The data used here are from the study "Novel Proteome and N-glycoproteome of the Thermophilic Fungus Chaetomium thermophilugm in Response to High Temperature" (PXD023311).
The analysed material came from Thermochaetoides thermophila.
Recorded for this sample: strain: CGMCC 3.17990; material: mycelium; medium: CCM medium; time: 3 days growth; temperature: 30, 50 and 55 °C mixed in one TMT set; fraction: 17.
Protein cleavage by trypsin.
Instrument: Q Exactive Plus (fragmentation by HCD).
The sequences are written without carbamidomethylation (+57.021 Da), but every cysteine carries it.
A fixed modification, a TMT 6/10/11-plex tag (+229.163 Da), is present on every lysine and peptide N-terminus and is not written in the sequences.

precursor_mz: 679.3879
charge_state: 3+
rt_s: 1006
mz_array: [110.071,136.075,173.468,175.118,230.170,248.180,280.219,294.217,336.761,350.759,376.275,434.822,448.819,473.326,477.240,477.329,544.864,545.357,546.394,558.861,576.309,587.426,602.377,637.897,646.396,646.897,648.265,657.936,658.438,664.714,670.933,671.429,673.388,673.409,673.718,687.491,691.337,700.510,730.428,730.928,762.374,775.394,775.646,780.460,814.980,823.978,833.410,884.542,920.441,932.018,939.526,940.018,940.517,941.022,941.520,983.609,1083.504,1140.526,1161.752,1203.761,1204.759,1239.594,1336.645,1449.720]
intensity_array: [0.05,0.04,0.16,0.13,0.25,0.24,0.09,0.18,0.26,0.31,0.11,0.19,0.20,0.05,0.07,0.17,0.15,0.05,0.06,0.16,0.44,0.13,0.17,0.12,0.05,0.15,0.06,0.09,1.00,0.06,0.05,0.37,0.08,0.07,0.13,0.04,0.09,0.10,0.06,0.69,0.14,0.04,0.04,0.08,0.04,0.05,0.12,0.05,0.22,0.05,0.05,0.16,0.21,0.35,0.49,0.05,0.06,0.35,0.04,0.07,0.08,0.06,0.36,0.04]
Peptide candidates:
#1 KIPVGYSAADVSTNR, probability 99%
Mods: only the fixed ones
Elemental formula: C84[13C]8H152N22[15N]2O27
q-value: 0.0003
From protein: 1,3-beta-glucanosyltransferase (CTHT_0035460, G0S6S8)
Protein positions: 196-210
Observed mass: 2035.142 Da
Stretches of unproven order: T13-N14
Assigned peaks: 730.928 is b10(2+); 576.309 is y5; 1336.645 is y13; 1140.526 is y11; 350.759 is b2(2+); 230.170 is tag ion; 920.441 is y9; 448.819 is b4(2+); 294.217 is b1(2+); 477.329 is b5(2+); 602.377 is b7(2+); 558.861 is b6(2+); 762.374 is y7; 673.718 is parent-NH3(3+); 587.426 is b1; 175.118 is y1; 637.897 is b8(2+); 833.410 is y8; 700.510 is b2; 691.337 is y6; 780.460 is b11(2+); 673.388 is parent-H2O(3+); 673.409 is b9(2+); 477.240 is y4; 1083.504 is y10; 1239.594 is y12; 823.978 is b12(2+); 136.075 is Y immonium; 1449.720 is y14; 814.980 is b12-H2O(2+)